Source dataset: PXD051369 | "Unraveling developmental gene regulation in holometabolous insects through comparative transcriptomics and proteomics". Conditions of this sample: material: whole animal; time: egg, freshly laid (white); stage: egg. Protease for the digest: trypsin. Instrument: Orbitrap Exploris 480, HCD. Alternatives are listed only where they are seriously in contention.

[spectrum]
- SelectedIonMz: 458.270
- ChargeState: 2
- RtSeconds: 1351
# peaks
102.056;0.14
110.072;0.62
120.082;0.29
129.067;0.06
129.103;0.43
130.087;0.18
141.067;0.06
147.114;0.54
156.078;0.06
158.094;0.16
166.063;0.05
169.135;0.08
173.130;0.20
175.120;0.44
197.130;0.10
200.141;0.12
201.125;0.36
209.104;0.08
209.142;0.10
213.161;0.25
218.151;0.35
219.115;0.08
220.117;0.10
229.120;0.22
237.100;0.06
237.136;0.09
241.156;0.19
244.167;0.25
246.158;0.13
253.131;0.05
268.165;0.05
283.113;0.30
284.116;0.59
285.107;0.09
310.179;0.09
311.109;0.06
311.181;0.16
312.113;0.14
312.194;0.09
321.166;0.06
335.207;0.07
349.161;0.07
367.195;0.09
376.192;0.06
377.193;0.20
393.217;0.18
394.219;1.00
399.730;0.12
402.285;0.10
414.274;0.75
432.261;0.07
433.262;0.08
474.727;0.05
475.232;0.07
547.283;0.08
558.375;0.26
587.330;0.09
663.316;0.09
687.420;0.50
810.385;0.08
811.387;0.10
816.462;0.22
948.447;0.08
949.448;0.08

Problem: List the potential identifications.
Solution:
#1 VEEGVVKR (prob. 99%)

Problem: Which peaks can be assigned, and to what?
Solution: 687.420 (y6+); 175.120 (y1+); 201.125 (a2+); 558.375 (y5+); 229.120 (b2+); 816.462 (y7+); 158.094 (y1-NH3+); 102.056 (immonium E); 399.730 (y7-H2O++); 402.285 (y3+); 335.207 (y6-H2O++)